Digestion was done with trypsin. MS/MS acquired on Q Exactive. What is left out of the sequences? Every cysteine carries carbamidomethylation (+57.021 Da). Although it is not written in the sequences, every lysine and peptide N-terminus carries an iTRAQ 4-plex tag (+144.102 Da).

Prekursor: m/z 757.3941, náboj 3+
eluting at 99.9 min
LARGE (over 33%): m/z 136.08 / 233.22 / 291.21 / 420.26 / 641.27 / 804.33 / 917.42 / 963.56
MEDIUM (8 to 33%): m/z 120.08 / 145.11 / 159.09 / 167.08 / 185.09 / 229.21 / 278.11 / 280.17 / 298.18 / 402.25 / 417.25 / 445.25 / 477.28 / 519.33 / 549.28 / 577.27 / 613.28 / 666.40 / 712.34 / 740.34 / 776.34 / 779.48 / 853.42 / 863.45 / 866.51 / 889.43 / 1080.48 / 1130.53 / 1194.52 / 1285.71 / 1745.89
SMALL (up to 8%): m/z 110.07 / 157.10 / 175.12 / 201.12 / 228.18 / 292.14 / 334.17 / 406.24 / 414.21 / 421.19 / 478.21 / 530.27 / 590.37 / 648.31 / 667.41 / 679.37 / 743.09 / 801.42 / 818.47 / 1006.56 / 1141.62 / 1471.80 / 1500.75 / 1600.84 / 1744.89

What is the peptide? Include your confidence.
M(+15.99)EGYYLYNIPSLFVEK
Posterior probability: 0.99

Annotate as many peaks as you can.
mz,ion
120.08,F immonium
136.08,Y immonium
145.11,intact tag
157.10,internal-PS-CO
167.08,internal-PS-H2O
185.09,internal-PS
201.12,internal-SL
278.11,internal-YN
280.17,internal-IPS-H2O
291.21,y1
292.14,b1
298.18,internal-IPS
402.25,y2-H2O
414.21,b3-CH4SO
420.26,y2
421.19,b2
445.25,internal-PSLF
478.21,b3
519.33,y3
577.27,b4-CH4SO
613.28,a4
641.27,b4
666.40,y4
740.34,b5-CH4SO
776.34,a5
779.48,y5
804.33,b5
853.42,b6-CH4SO
866.51,y6
889.43,a6
917.42,b6
963.56,y7
1080.48,b7
1130.53,b8-CH4SO
1194.52,b8

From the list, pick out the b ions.
b1, b2, b3, b4, b5, b6, b7 and b8.

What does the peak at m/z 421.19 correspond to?
The peak at m/z 421.19 belongs to b2, i.e. the first 2 residues (ME), charge 1+.

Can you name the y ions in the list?
y1, y2, y3, y4, y5, y6 and y7.

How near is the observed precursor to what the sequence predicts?
Theoretical m/z 757.3934; mass error +0.9 ppm.